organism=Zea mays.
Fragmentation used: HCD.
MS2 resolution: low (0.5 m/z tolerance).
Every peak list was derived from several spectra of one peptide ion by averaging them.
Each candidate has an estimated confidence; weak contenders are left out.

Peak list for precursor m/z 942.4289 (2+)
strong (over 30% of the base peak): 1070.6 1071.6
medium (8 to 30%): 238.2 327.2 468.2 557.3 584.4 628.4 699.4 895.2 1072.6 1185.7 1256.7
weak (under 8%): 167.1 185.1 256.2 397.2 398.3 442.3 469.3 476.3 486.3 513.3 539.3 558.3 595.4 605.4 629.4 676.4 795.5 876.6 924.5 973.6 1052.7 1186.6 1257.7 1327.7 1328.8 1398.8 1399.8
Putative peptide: DDPSAAAADPPSLAEAEEK - confident
Modified residues: none
Molecular formula: C78H122N20O34
Calculated monoisotopic mass: 1882.8432 Da
Intensity explained: 77%
Backbone bonds with an ion: 10 of 18
Residues whose order the peaks leave open: D1-A5, S12-L13, A16-K19
Annotated peaks:
  397.2 b4-H2O
  468.2 b5-H2O
  476.3 y4
  486.3 b5
  539.3 b6-H2O
  557.3 b6
  558.3 b6 iso1
  584.4 y11-H2O 2+
  605.4 y5
  628.4 b7
  629.4 b7 iso1
  676.4 y6
  699.4 b8
  876.6 y8
  973.6 y9
  1052.7 y10-H2O
  1070.6 y10
  1071.6 y10 iso1
  1185.7 y11
  1186.6 y11 iso1
  1256.7 y12
  1257.7 y12 iso1
  1327.7 y13
  1328.8 y13 iso1
  1398.8 y14
  1399.8 y14 iso1